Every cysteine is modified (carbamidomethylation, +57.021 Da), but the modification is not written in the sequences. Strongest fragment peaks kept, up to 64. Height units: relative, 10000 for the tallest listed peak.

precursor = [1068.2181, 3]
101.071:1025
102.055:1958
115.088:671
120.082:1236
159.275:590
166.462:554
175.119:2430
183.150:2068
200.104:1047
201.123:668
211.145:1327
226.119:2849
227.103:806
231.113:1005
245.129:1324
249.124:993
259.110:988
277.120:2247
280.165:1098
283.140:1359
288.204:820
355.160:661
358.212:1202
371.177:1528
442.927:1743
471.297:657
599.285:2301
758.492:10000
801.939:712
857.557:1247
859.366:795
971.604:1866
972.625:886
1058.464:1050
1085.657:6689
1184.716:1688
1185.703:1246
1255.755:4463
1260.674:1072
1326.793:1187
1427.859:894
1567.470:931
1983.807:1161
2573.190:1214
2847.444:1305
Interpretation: EFEPLCVEMEGAAIAQTAAVNNVPFIILR
Confidence: probable, 90%
Elemental formula: C143H228N36O43S2
Calculated mass: 3201.6202 Da
Explained intensity: 69%
Observed mass: 3201.632 Da
Stretches of unproven order: E1-F2, E3-T17, P24-I27
Peaks accounted for: 101.071: imm(Q) | 102.055: a1+ | 120.082: imm(F) | 175.119: y1+ | 183.150: int. PL-CO | 200.104: int. AQ | 211.145: int. PL | 227.103: int. EP | 245.129: int. PF | 249.124: a2+ | 259.110: b2-H2O+ | 277.120: b2+ | 288.204: y2+ | 358.212: int. PFI | 371.177: int. PLC | 471.297: int. PFII | 599.285: int. PLCVE | 758.492: y6+ | 857.557: y7+ | 971.604: y8+ | 1085.657: y9+ | 1184.716: y10+ | 1255.755: y11+ | 1326.793: y12+

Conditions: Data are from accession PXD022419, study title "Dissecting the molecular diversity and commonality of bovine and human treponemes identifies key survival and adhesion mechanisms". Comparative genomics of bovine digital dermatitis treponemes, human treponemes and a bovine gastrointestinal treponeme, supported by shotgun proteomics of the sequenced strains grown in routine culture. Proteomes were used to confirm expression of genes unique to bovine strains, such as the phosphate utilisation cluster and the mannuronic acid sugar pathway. Sample conditions: material: cell pellet. Peptides were produced with trypsin as the protease. MS/MS acquired on Q Exactive.